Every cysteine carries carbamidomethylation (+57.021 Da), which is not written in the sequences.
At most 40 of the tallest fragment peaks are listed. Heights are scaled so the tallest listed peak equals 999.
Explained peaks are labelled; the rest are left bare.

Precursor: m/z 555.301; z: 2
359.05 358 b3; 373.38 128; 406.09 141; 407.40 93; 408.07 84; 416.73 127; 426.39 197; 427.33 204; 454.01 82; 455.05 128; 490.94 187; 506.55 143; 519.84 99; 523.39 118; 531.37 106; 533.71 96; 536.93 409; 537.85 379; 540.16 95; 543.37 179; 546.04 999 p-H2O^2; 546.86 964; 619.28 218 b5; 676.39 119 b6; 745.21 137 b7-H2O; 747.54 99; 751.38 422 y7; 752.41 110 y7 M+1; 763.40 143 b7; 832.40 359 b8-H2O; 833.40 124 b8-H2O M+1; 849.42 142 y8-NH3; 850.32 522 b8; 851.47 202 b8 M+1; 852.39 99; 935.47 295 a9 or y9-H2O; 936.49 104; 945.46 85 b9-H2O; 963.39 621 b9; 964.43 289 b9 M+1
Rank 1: RSDFLGSSIK
Conf.: high
Modified residues: none | Elemental formula: C48H80N14O16 | Calculated mass: 1108.5877 Da | Residues the ladder does not order: R1-D3, F4-L5

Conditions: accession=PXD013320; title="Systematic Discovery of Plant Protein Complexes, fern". This one is from Ceratopteris richardii. Sample conditions: run type: fraction series; material: frond extract; extract: native extract, size exclusion chromatography. Peptides were produced with trypsin as the protease. Instrument | Orbitrap Fusion. The fragment scans are low resolution (about ±0.5 m/z).